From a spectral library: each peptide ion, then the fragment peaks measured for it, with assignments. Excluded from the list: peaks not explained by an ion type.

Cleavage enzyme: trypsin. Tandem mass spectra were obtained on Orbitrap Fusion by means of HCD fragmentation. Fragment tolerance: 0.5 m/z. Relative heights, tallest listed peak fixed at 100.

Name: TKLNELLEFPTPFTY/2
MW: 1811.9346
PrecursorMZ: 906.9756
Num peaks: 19
120.2 14 Imm-F
136.1 26 Imm-Y
182.1 17 y1
230.1 15 b2
283.1 21 y2
457.3 16 b4
509.3 27 y4-H2O
527.3 100 y4
528.3 27 y4 M+1
628.3 17 y5
699.3 18 b6
725.5 23 y6
812.4 25 b7
872.4 27 y7
873.4 14 y7 M+1
898.2 24 precursor-H2O++
941.6 28 b8
1088.6 45 b9
1089.6 27 b9 M+1
Probability: 99%